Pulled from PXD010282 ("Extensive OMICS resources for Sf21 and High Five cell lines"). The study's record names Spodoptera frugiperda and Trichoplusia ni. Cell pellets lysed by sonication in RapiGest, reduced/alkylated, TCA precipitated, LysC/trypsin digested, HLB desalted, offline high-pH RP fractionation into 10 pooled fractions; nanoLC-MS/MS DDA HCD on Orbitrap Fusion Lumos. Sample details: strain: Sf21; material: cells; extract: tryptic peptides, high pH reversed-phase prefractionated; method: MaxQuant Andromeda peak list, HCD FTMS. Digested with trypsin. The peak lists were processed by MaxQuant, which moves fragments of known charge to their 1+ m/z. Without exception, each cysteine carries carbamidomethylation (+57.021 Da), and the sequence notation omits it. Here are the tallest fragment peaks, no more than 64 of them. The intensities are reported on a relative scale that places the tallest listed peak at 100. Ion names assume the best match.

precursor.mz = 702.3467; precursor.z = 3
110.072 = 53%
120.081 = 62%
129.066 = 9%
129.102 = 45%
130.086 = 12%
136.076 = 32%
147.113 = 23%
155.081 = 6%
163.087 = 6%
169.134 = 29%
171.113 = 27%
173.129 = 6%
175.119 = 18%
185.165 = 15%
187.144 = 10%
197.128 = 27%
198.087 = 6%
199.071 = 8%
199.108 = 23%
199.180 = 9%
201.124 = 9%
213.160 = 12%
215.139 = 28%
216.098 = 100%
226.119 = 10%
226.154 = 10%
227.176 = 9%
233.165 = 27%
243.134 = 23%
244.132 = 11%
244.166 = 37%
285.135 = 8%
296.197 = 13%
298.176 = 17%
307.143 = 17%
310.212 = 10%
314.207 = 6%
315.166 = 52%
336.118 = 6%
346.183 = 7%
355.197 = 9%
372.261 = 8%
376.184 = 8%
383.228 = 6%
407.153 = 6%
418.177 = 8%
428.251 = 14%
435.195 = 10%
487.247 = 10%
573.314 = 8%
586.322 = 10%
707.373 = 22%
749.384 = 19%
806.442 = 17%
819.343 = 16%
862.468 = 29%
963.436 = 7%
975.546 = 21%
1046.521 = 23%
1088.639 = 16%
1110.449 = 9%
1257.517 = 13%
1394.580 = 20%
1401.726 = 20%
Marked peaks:
147.11 y1 +K
244.17 y2 +P
372.26 y3 +K
707.37 y6 +GYD
806.44 y7 +V
376.18 b3 +IFD
129.10 y1-H2O
130.09 y1-NH3
226.15 y2-H2O
233.17 a2
336.12 internal DYG
435.20 internal VGYD
120.08 imm(F)
136.08 imm(Y)
Proposed peptide: IFDYGM(+15.99)DTNLLVGYDKPK, probability 0.90
Modifications: oxidation on M6
Formula: C96H145N21O30S
Precursor error: -0.2 ppm
Backbone bonds with an ion: 6 of 17
Protein match: Uncharacterized protein LOC118280646 isoform X1 (LOC118280646, A0A9R0DXE5)
Position in protein: 494-511
Precursor neutral mass: 2104.018 Da